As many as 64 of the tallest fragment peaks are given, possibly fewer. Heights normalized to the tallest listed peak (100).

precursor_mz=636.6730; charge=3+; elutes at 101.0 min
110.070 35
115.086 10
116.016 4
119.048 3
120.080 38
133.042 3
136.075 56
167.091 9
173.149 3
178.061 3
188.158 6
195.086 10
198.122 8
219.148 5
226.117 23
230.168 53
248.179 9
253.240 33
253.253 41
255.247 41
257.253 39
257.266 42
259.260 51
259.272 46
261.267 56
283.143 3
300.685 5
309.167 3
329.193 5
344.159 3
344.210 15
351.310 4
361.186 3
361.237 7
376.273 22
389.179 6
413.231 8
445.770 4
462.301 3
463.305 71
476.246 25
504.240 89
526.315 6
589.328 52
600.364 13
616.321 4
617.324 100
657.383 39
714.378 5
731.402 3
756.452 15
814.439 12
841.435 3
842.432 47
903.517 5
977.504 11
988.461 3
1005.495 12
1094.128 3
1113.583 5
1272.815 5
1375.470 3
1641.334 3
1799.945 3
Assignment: [TMT6plex]-NC[Carbamidomethyl]IPQYFVGHSK[TMT6plex]
Confidence in the match: secure, 99%
Close rivals: none found
Chemical formula: C81[13C]8H136N20[15N]2O22S; Calculated monoisotopic mass: 1907.0129 Da; Precursor mass error: -8.3 ppm; Backbone bonds with an ion: 11 of 11; Protein match: Protoporphyrinogen oxidase (MGAL_10B002553, A0A8B6GG85); Location: 425-436; Species: Mytilus galloprovincialis; Neutral mass: 1906.997 Da
Matched peaks:
- 376.27: y(1)
- 463.31: y(2)
- 600.36: y(3)
- 300.69: y(3)++
- 657.38: y(4)
- 329.19: y(4)++
- 756.45: y(5)
- 903.52: y(6)
- 344.21: b(1)
- 504.24: b(2)
- 617.32: b(3)
- 714.38: b(4)
- 842.43: b(5)
- 1005.50: b(6)
- 988.46: b(6)-NH3
- 476.25: a(2)
- 589.33: a(3)
- 814.44: a(5)
- 977.50: a(6)
- 167.09: GH-CO internal
- 195.09: GH internal
- 198.12: PQ-CO internal
- 226.12: PQ internal
- 389.18: PQY internal
- 110.07: Imm-H
- 120.08: Imm-F
- 133.04: Imm-C(cam)
- 136.08: Imm-Y
- 230.17: whole tag

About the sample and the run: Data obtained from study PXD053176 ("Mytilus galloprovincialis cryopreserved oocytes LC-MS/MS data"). The origin of the sample is Mytilus galloprovincialis. Sample conditions: material: oocytes; multiplexed conditions: seawater control, DMSO 1.5 M, ethylene glycol 1.5 M, each cryoprotectant with flash freezing or monitored slow freezing; fraction: 7. Digest: trypsin. Instrument for these spectra: LTQ Orbitrap Elite.